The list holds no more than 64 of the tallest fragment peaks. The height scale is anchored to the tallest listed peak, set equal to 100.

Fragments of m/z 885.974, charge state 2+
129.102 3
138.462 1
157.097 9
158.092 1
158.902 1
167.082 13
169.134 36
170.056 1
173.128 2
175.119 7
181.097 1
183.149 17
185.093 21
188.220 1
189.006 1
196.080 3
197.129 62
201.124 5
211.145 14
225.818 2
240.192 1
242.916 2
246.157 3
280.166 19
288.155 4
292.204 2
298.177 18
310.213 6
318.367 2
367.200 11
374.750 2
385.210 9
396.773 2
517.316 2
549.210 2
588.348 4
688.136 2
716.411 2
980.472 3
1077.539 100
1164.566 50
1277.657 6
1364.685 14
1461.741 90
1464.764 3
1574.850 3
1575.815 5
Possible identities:
- VPLPSLSPTM(+31.99)QAGTIAR - highly likely
PTMs: dioxidation on M10 | Chemical formula: C76H131N21O25S | Explained intensity: 91% | Backbone bonds with an ion: 11 of 16 | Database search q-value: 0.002 | Source protein: Dihydrolipoyllysine-residue acetyltransferase component of pyruvate dehydrogenase complex, mitochondrial (Dlat, Q8BMF4) | Position in protein: 93-109 | Taxon: Mus musculus | Measured neutral mass: 1769.933 Da
Assignments:
129.102 3 ?
138.462 1 ?
157.097 9 PS-CO internal
158.092 1 y1-NH3
158.902 1 ?
167.082 13 PS-H2O internal
169.134 36 a2
170.056 1 ?
173.128 2 SL-CO internal
175.119 7 y1
181.097 1 ?
183.149 17 PL-CO internal
185.093 21 PS internal
188.220 1 ?
189.006 1 ?
196.080 3 ?
197.129 62 b2
201.124 5 SL internal
211.145 14 PL internal
225.818 2 ?
240.192 1 ?
242.916 2 ?
246.157 3 y2
280.166 19 LPS-H2O internal
288.155 4 SLS internal
292.204 2 b3-H2O
298.177 18 LPS internal
310.213 6 b3
318.367 2 ?
367.200 11 ?
374.750 2 ?
385.210 9 PSLS internal
396.773 2 ?
517.316 2 y5
549.210 2 ?
588.348 4 y6
688.136 2 ?
716.411 2 y7
980.472 3 ?
1077.539 100 y10
1164.566 50 y11
1277.657 6 y12
1364.685 14 y13
1461.741 90 y14
1464.764 3 ?
1574.850 3 ?
1575.815 5 ?

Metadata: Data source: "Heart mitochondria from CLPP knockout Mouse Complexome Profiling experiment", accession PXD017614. Organism: Mus musculus. Sample conditions: material: heart mitochondria; extract: digitonin, BN-PAGE gel slices. The peptides come from proteins digested with trypsin. The data come from Q Exactive. Processing: isotope clusters collapsed and converted to charge 1; other peaks left as measured.